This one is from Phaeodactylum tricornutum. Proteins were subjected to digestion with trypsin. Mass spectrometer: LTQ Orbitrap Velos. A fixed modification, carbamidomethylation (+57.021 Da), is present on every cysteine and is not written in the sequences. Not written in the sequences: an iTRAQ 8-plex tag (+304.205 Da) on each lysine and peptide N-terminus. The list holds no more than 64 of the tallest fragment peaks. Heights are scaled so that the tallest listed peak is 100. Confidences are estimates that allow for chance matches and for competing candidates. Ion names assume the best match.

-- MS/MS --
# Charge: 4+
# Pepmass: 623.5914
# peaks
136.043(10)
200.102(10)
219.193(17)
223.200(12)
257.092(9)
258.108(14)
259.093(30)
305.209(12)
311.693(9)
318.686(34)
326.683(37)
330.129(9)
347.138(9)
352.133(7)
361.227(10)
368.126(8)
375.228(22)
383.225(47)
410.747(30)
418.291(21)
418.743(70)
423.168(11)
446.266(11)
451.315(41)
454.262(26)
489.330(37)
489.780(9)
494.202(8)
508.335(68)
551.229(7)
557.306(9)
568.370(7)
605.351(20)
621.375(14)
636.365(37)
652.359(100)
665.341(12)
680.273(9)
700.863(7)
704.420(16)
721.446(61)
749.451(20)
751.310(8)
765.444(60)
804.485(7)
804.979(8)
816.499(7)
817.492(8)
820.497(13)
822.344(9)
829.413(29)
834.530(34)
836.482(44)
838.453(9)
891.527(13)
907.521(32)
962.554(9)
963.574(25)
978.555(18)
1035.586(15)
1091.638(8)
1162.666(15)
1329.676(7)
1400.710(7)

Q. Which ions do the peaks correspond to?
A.
mz,ion
200.102,AQ internal
258.108,QE internal
305.209,cleaved tag
311.693,y3++
347.138,M[+15.9949]AQ internal
352.133,GFM[+15.9949] internal
361.227,y4++
418.291,b1+
423.168,AGFM[+15.9949] internal
451.315,y1+
489.330,b2+
494.202,FM[+15.9949]AQ internal
508.335,y2+
605.351,y3-NH3+
652.359,b3+
704.420,y4-NH3+
721.446,y4+
765.444,b4+
834.530,y5+
836.482,b5+
907.521,b6+
963.574,y6+
978.555,b7+
1035.586,b8+
1091.638,y7+
1162.666,y8+
1329.676,b10+
1400.710,b11+

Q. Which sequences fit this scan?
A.
1. LAM[+31.9898]LAAAGFM[+15.9949]AQELVNGK, probability 90%

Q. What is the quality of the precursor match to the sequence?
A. The deviation from the calculated m/z of 623.5932 is -2.8 ppm.